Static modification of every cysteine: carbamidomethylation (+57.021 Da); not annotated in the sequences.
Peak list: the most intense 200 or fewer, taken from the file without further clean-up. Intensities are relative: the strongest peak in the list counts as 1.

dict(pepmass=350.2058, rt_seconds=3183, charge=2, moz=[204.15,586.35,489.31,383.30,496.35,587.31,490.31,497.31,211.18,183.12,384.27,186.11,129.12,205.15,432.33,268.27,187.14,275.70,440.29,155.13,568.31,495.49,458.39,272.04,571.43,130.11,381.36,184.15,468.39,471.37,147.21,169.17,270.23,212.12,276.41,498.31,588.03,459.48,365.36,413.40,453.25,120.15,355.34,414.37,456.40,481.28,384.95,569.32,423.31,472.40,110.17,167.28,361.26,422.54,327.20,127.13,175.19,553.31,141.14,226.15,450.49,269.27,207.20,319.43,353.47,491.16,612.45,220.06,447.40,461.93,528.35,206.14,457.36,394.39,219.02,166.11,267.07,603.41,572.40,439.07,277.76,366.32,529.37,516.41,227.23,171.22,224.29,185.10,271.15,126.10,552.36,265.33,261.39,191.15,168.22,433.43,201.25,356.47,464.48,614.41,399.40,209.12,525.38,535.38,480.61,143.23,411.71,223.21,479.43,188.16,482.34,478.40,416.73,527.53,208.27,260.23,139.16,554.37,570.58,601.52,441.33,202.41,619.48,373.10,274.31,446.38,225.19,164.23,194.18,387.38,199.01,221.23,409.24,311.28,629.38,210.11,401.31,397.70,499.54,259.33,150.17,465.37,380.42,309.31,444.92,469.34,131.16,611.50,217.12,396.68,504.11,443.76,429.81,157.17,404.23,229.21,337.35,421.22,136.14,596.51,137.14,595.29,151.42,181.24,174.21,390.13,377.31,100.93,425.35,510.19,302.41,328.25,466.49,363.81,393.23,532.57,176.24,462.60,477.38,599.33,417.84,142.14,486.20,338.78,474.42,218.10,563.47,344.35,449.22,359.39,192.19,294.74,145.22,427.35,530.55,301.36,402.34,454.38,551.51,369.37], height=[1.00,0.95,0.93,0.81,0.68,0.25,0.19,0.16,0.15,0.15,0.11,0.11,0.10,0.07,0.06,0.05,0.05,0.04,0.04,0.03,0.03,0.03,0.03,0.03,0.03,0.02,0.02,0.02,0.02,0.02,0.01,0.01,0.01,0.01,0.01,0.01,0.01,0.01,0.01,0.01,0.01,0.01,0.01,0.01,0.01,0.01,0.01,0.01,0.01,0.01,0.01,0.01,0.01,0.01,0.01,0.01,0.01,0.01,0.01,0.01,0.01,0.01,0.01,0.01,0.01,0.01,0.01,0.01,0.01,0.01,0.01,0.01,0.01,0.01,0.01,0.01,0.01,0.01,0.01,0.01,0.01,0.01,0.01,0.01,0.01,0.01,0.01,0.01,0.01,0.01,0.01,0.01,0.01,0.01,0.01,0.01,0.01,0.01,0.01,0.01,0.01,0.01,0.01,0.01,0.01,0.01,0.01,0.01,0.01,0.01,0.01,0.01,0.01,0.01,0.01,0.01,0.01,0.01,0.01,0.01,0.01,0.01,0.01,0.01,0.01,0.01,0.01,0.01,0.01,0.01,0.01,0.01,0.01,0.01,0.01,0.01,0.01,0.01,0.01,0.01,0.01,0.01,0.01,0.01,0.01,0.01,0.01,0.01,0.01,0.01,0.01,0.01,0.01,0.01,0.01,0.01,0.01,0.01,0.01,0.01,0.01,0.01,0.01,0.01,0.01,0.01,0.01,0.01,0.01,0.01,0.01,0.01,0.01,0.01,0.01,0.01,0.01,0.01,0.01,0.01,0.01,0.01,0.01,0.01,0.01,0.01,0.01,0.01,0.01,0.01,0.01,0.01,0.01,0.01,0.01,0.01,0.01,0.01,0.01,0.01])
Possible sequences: {"LPGIDGK": 0.99}
Modifications: none; Formula: C31H54N8O10; Monoisotopic mass: 698.3963 Da; Share of listed intensity explained: 70%; Backbone bonds with an ion: 5 of 6; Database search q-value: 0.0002; From protein: Tryptophan--tRNA ligase (B9G79_15805, A0A1Z3NBT5); Taxon: Bdellovibrio bacteriovorus; Residues the ladder does not order: G6-K7
Identified fragments: [(204.15, "y2"), (432.33, "y4"), (489.31, "y5"), (586.35, "y6"), (211.18, "b2"), (268.27, "b3"), (381.36, "b4"), (496.35, "b5"), (129.12, "y1-H2O"), (186.11, "y2-H2O"), (568.31, "y6-H2O"), (183.12, "a2"), (433.43, "y4 M+1"), (490.31, "y5 M+1"), (497.31, "b5 M+1"), (569.32, "y6-H2O M+1"), (587.31, "y6 M+1")]

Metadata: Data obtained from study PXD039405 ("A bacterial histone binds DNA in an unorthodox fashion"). Recorded for this sample: organism: Bdellovibrio bacteriovorus; material: cells; extract: sucrose gradient top fraction (soluble cytosolic proteins); method: LTQ Orbitrap Velos, CID, 120 min stepped gradient. The protein sample was treated with trypsin for digestion. The fragments were produced by CID. Fragment m/z values are accurate only to about 0.5.